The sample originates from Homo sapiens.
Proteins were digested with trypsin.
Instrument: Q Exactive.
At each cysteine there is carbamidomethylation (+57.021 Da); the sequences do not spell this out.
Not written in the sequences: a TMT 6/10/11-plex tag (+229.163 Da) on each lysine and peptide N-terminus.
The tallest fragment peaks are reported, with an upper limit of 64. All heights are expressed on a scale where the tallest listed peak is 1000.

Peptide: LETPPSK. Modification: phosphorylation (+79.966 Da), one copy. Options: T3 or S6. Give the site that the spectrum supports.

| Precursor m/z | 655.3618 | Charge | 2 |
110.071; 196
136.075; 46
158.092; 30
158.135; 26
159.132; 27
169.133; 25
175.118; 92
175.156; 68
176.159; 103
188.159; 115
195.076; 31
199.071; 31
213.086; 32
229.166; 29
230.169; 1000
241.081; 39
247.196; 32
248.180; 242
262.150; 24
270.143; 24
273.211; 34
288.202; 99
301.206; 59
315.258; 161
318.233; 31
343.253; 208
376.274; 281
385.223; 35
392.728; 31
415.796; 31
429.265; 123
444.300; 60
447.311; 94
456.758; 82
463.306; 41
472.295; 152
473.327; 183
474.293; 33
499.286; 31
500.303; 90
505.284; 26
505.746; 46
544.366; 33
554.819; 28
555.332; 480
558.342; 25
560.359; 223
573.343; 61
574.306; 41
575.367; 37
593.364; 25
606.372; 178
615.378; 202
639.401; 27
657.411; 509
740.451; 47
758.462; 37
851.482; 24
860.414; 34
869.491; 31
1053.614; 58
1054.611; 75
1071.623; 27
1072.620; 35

It sits on T3: LET(ph)PPSK. T3 fits y2 at 463.306, y3 at 560.359 and y4 at 657.411; the alternative, S6, fails to.

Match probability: 99%
Ion assignments:
cleaved tag 230.169
y4 657.411
b3-H3PO4 555.332
y1 376.274
y3 560.359
b1 343.253
p-H3PO4++ 606.372
a1 315.258
b2 472.295
a2 444.300
y5-H3PO4 740.451
y2 463.306
y6-H3PO4 869.491
y4-H2O 639.401